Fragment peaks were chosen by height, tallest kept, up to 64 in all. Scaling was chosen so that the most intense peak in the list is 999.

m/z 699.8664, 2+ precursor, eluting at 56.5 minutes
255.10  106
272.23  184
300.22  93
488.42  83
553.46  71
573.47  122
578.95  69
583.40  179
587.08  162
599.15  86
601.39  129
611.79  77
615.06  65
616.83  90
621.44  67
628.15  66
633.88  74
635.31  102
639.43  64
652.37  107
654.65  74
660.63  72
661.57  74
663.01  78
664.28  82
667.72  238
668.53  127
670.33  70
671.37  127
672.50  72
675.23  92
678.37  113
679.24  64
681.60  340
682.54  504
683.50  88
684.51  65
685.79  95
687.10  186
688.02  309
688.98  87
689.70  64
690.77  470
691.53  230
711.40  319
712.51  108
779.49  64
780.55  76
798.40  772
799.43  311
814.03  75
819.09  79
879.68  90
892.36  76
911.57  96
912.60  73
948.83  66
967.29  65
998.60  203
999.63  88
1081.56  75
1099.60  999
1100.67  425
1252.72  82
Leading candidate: WITSLSGTSGYVK - 0.99
Mods: none; Elemental formula: C64H99N15O20; Calculated mass: 1397.7191 Da; Precursor error: -0.6 ppm; Explained intensity: 49%; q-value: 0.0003; Precursor neutral mass: 1397.718 Da; Order not fixed by the main ion series: W1-I2, G7-T8, S9-V12
Fragment assignments:
272.23,a(2)
300.22,b(2)
488.42,b(4)
553.46,y(5)
583.40,b(5)-H2O
601.39,b(5)
670.33,b(6)-H2O
690.77,precursor-H2O^2
711.40,y(7)
712.51,y(7) isotope
780.55,y(8)-H2O
798.40,y(8)
799.43,y(8) isotope
911.57,y(9)
998.60,y(10)
999.63,y(10) isotope
1081.56,y(11)-H2O
1099.60,y(11)
1100.67,y(11) isotope
1252.72,b(12)

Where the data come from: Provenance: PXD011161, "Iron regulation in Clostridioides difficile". Organism(s): Clostridioides difficile 050-P50-2011. Conditions of this sample: material: cells (cytoplasmic proteome); genotype: wild type; treatment: high iron; dose: 15 µM iron; time: exponential growth phase; medium: Clostridium difficile minimal medium (CDMM). For digestion, trypsin was used. Instrument: LTQ Orbitrap Elite, CID. Low-resolution MS/MS; allow 0.5 m/z on fragment masses.